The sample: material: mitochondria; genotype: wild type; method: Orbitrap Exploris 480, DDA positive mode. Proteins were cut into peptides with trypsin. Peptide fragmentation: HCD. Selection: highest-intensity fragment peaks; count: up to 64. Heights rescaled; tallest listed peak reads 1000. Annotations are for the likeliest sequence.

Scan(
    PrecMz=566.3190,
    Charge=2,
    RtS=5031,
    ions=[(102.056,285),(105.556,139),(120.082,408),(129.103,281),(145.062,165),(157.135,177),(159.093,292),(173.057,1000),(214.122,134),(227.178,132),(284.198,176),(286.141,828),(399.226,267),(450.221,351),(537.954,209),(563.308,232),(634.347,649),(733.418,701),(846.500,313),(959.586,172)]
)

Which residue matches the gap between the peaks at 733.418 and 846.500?
Between the peaks lies a gap of 113.082, matching leucine or isoleucine (L/I), for which the residue mass is 113.084.

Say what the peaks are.
- 102.056: imm E
- 129.103: y1-H2O
- 145.062: a1
- 173.057: b1
- 227.178: int LI
- 284.198: int IVA
- 286.141: b2
- 399.226: b3
- 450.221: y4
- 563.308: y5
- 634.347: y6
- 733.418: y7
- 846.500: y8
- 959.586: y9

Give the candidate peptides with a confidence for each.
(carb)-ELIVAITSDK (very likely)

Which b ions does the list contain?
b1, b2 and b3.

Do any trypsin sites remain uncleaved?
No, none.

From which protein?
ATP synthase subunit gamma, mitochondrial (ATP3, P38077), residues 105 to 114.